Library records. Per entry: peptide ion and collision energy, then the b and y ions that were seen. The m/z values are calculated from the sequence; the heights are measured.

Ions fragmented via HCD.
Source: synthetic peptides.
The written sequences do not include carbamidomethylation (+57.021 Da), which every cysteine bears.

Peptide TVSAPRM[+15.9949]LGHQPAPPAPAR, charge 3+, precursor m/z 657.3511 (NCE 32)
- 175.1190 | 12 y1;
- 201.1234 | 15 b2;
- 304.6794 | 36 y6 2+;
- 343.2088 | 5 y3;
- 511.2987 | 16 y5;
- 533.7767 | 19 b10 2+;
- 597.8060 | 35 b11 2+;
- 608.3515 | 48 y6;
- 679.3886 | 9 y7;
- 681.8510 | 9 b13 2+;
- 776.4413 | 100 y8;
- 885.4650 | 14 y17 2+;
- 904.4999 | 6 y9;
- 929.4873 | 7 b9;
- 1066.5463 | 18 b10;
- 1194.6049 | 7 b11

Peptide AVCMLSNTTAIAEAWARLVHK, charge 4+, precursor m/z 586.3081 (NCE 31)
- 147.1128 | 21 y1;
- 171.1128 | 33 b2;
- 284.1717 | 24 y2;
- 331.1435 | 27 b3;
- 462.1839 | 8 b4;
- 490.7931 | 4 y8 2+;
- 555.3143 | 21 y9 2+;
- 575.2680 | 13 b5;
- 590.8329 | 85 y10 2+;
- 647.3749 | 71 y11 2+;
- 662.3000 | 4 b6;
- 682.8935 | 100 y12 2+;
- 723.4624 | 5 y6;
- 733.4174 | 52 y13 2+;
- 783.9412 | 15 y14 2+;
- 840.9626 | 8 y15 2+;
- 877.3906 | 4 b8;
- 884.4786 | 15 y16 2+;
- 909.5417 | 8 y7;
- 941.0207 | 12 y17 2+;
- 980.5789 | 9 y8;
- 1109.6215 | 6 y9;
- 1180.6586 | 7 y10

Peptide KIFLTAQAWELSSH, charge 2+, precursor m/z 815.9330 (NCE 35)
- 156.0768 | 100 y1;
- 242.1863 | 14 b2;
- 243.1088 | 46 y2;
- 330.1408 | 45 y3;
- 389.2547 | 13 b3;
- 443.2249 | 35 y4;
- 479.2249 | 1 y8 2+;
- 502.3388 | 9 b4;
- 565.2673 | 1 y10 2+;
- 572.2675 | 23 y5;
- 594.8242 | 1 b10 2+;
- 603.3865 | 5 b5;
- 674.4236 | 5 b6;
- 758.3468 | 20 y6;
- 802.4822 | 4 b7;
- 829.3839 | 17 y7;
- 873.5193 | 7 b8;
- 957.4424 | 6 y8;
- 1028.4796 | 12 y9;
- 1059.5986 | 4 b9;
- 1129.5272 | 17 y10;
- 1188.6411 | 4 b10;
- 1242.6113 | 6 y11;
- 1301.7252 | 1 b11;
- 1389.6797 | 2 y12

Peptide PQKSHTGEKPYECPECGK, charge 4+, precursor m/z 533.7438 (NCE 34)
- 147.1128 | 10 y1;
- 204.1343 | 15 y2;
- 226.1186 | 22 b2;
- 227.1223 | 3 b6 3+;
- 289.6559 | 23 b5 2+;
- 295.6338 | 23 y5 2+;
- 340.1797 | 11 b6 2+;
- 364.1649 | 39 y3;
- 375.6491 | 9 y6 2+;
- 433.2118 | 5 b8 2+;
- 441.2456 | 4 b4;
- 461.5615 | 14 b12 3+;
- 493.2075 | 12 y4;
- 497.2592 | 8 b9 2+;
- 514.9050 | 24 b13 3+;
- 547.2560 | 6 b14 3+;
- 564.5766 | 5 y14 3+;
- 570.2285 | 15 y9 2+;
- 578.3045 | 7 b5;
- 590.2603 | 100 y5;
- 590.2701 | 100 b15 3+;
- 593.5873 | 4 y15 3+;
- 627.3173 | 6 b11 2+;
- 634.2759 | 8 y10 2+;
- 636.2856 | 22 y16 3+;
- 678.9718 | 12 y17 3+;
- 691.8386 | 8 b12 2+;
- 727.3079 | 16 y12 2+;
- 750.2909 | 34 y6;
- 771.8539 | 11 b13 2+;
- 777.8318 | 24 y13 2+;
- 846.3613 | 4 y14 2+;
- 879.3335 | 14 y7;
- 889.8773 | 8 y15 2+;
- 993.5112 | 4 b9;
- 1042.3969 | 7 y8;
- 1139.4496 | 17 y9

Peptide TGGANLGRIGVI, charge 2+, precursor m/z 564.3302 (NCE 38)
- 132.1019 | 15 y1;
- 159.0764 | 29 b2;
- 216.0979 | 57 b3;
- 231.1703 | 4 y2;
- 287.1350 | 9 b4;
- 288.1918 | 1 y3;
- 364.1959 | 2 b8 2+;
- 401.1779 | 5 b5;
- 401.2758 | 2 y4;
- 449.2487 | 1 b10 2+;
- 514.2620 | 3 b6;
- 557.3770 | 6 y5;
- 614.3984 | 100 y6;
- 727.4825 | 43 y7;
- 840.4686 | 1 b9;
- 841.5254 | 57 y8;
- 897.4901 | 15 b10;
- 912.5625 | 15 y9;
- 969.5840 | 26 y10;
- 996.5585 | 4 b11;
- 1026.6055 | 12 y11

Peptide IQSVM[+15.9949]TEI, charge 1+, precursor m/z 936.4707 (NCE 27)
- 242.1499 | 51 b2;
- 261.1445 | 4 y2;
- 329.1819 | 42 b3;
- 362.1922 | 15 y3;
- 428.2504 | 26 b4;
- 509.2276 | 100 y4;
- 575.2858 | 45 b5;
- 608.2960 | 17 y5;
- 676.3334 | 18 b6;
- 695.3280 | 16 y6;
- 805.3760 | 46 b7;
- 823.3866 | 11 y7

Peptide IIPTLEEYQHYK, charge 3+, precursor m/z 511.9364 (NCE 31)
- 147.1128 | 8 y1;
- 227.1754 | 33 b2;
- 310.1761 | 25 y2;
- 369.6821 | 3 y5 2+;
- 434.2034 | 1 y6 2+;
- 447.2350 | 28 y3;
- 498.7247 | 4 y7 2+;
- 555.2667 | 23 y8 2+;
- 575.2936 | 10 y4;
- 605.7906 | 26 y9 2+;
- 654.3170 | 100 y10 2+;
- 710.8590 | 2 y11 2+;
- 738.3569 | 23 y5;
- 867.3995 | 34 y6;
- 996.4421 | 48 y7;
- 1109.5262 | 45 y8;
- 1210.5739 | 28 y9

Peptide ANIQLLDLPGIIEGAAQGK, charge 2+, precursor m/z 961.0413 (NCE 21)
- 186.0873 | 6 b2;
- 299.1714 | 6 b3;
- 403.2299 | 6 y4;
- 427.2299 | 10 b4;
- 540.3140 | 18 b5;
- 653.3981 | 16 b6;
- 768.4250 | 17 b7;
- 773.4152 | 15 y8;
- 881.5091 | 44 b8;
- 943.5208 | 7 y10;
- 1040.5735 | 100 y11;
- 1153.6576 | 20 y12;
- 1268.6844 | 31 y13;
- 1381.7686 | 24 y14